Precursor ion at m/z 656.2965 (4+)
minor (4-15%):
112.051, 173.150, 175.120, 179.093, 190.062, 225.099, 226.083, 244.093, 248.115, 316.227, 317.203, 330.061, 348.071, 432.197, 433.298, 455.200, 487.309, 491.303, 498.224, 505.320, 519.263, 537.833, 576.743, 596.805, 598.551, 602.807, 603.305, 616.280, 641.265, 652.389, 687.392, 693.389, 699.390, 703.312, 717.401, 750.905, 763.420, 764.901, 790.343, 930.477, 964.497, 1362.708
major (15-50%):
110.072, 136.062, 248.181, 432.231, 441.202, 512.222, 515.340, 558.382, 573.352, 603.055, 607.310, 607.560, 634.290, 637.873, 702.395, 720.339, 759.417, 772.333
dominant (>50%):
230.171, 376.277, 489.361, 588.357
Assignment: [+229.1629]-SDSDS[+79.9663]S[+79.9663]HNEEAK[+229.1629]EPDK[+229.1629], 0.98
Modifications: a TMT 6/10/11-plex tag on the N-terminus, phosphorylation on S5, phosphorylation on S6, a TMT 6/10/11-plex tag on K12 and a TMT 6/10/11-plex tag on K16
Chemical formula: C93[13C]12H169N24[15N]3O46P2
Calculated mass: 2621.1504 Da
Precursor error: +2.5 ppm
Stretches of unproven order: S5-H7
Fragment assignments: 376.277 -> y1, 491.303 -> y2, 588.357 -> y3, 717.401 -> y4, 537.833 -> y5++, 573.352 -> y6++, 637.873 -> y7++, 702.395 -> y8++, 759.417 -> y9++, 317.203 -> b1, 432.231 -> b2, 519.263 -> b3, 634.290 -> b4, 699.390 -> y4-H2O, 693.389 -> y8-H2O++, 750.905 -> y9-NH3++, 616.280 -> b4-H2O, 703.312 -> b5-H3PO4, 687.392 -> internal EEAK[+229.1629], 110.072 -> imm(H), 230.171 -> intact tag

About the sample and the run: The analysed material came from Mus musculus. Conditions of this sample: strain: C57BL/6J; material: pancreatic islets.